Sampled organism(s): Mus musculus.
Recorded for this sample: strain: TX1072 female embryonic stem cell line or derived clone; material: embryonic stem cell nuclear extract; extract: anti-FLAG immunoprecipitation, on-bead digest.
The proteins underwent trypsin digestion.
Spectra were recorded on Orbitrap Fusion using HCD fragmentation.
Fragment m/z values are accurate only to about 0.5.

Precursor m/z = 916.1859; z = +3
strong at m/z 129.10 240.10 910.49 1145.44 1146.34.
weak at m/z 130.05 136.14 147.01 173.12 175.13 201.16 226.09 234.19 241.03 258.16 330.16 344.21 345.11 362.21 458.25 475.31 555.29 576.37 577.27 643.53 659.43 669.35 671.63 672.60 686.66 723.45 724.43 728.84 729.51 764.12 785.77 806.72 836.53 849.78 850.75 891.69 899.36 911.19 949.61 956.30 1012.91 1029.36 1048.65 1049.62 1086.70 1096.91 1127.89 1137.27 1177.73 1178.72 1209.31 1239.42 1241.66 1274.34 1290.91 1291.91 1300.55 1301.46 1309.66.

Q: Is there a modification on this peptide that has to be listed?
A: Negative.

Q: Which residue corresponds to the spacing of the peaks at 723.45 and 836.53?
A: With a residue mass of 113.08, leucine or isoleucine (L/I) matches the gap of 113.08.

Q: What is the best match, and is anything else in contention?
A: TVEKPPKFTEKGNLEVLLFTIQSK [0.99]

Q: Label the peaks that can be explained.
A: 129.10 is y1-H2O | 147.01 is y1 | 173.12 is a2 | 201.16 is b2 | 234.19 is y2 | 330.16 is b3 | 344.21 is y3-H2O | 345.11 is y3-NH3 | 362.21 is y3 | 475.31 is y4 | 555.29 is b5 | 576.37 is y5 | 643.53 is b11^2 | 723.45 is y6 | 724.43 is y6+i | 728.84 is b13^2 | 764.12 is y20^3 | 785.77 is b14^2 | 806.72 is y21^3 | 836.53 is y7 | 849.78 is y22^3 or b15^2 | 899.36 is b16^2 | 949.61 is y8 | 956.30 is b17^2 | 1012.91 is b18^2 | 1048.65 is y9 | 1049.62 is y9+i | 1096.91 is y19^2 | 1127.89 is b20-H2O^2 | 1145.44 is y20^2 | 1177.73 is y10 | 1178.72 is y10+i | 1209.31 is y21^2 | 1290.91 is y11 | 1291.91 is b23-H2O^2